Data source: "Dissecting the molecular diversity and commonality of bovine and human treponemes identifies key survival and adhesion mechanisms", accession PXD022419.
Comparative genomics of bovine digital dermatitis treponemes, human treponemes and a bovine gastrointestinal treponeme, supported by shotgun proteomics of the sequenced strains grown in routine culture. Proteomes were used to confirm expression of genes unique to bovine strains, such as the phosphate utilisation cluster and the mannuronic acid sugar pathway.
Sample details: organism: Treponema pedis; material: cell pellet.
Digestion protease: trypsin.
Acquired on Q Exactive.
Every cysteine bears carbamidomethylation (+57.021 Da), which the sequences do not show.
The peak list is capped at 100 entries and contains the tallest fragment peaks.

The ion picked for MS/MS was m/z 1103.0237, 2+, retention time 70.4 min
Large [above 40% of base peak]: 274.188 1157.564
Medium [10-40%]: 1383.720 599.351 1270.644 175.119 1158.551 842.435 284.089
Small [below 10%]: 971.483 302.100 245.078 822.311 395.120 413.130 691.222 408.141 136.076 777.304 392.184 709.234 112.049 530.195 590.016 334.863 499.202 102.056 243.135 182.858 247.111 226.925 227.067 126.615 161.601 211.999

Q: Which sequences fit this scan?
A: EGDEYDILIWENEPIDVR (high, 98%)

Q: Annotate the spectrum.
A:
| m/z | ion |
|---|---|
| 102.06 | a(1) |
| 136.08 | Imm-Y |
| 175.12 | y(1) |
| 227.07 | int DE-H2O |
| 245.08 | int DE |
| 274.19 | y(2) |
| 284.09 | b(3)-H2O |
| 302.10 | b(3) |
| 392.18 | int YDI |
| 408.14 | int DEY |
| 413.13 | b(4)-H2O |
| 599.35 | y(5) |
| 691.22 | b(6)-H2O |
| 709.23 | b(6) |
| 822.31 | b(7) |
| 842.44 | y(7) |
| 971.48 | y(8) |
| 1157.56 | y(9) |
| 1270.64 | y(10) |
| 1383.72 | y(11) |

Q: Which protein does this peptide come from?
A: Elongation factor P (efp, S6A0Q8, Treponema pedis), residues 107 to 124.